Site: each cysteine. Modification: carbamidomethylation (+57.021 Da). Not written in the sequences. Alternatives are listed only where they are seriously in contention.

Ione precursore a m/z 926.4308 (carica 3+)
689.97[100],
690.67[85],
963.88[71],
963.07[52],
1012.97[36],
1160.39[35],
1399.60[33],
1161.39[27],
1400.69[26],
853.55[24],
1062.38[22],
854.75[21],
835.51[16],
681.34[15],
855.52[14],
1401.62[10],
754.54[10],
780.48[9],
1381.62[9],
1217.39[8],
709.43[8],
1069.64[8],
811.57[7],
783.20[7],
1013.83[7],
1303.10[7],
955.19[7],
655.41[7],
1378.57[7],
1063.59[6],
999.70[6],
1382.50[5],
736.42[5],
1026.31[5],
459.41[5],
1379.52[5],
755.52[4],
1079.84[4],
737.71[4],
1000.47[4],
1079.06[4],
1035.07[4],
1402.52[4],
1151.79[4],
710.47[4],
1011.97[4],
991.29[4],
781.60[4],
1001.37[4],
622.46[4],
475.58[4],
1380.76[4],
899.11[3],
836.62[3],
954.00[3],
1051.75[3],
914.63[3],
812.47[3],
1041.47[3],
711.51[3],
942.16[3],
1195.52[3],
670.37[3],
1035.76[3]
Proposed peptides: unknown
Observed mass: 2776.271 Da

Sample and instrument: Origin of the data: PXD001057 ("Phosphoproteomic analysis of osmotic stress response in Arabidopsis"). Sample species: Arabidopsis thaliana. Recorded for this sample: strain: Columbia-0; genotype: wild type; time: 10 d growth, 5 min treatment; medium: modified Murashige and Skoog liquid medium with 1% sucrose; extract: soluble fraction, phosphopeptides enriched by TiO2; fraction: SCX fraction 6. Run on LTQ Orbitrap. Low-resolution MS/MS; allow 0.5 m/z on fragment masses.